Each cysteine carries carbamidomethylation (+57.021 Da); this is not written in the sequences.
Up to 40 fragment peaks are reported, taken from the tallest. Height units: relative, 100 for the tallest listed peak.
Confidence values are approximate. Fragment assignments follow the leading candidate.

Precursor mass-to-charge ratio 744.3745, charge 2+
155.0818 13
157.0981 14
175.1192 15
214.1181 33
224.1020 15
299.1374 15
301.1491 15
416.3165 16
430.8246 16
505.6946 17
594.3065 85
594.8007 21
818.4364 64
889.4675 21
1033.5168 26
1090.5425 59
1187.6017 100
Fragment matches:
mz,ion
175.12,y1
818.44,y8
889.47,y9
1033.52,y11
1090.54,y12
1187.60,y13
594.31,y13^2+
214.12,b2
301.15,b3
155.08,int(PG)
ID: VNSPGGSASASEVIGR (good, 90%)
PTMs: none | Formula: C60H102N20O24 | Precursor mass error: -2.1 ppm | Bonds covered: 7 of 15 | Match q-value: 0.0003 | Residues whose order the peaks leave open: V1-N2, G6-S7, S9-G15

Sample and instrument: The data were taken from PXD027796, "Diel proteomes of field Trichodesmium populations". Sample conditions: organism: Trichodesmium; material: colonies of mixed morphology; setting: open ocean surface, subtropical Atlantic; extract: SDS protein extract, tryptic digest. Protein digestion was performed with trypsin. Instrument = Q Exactive HF.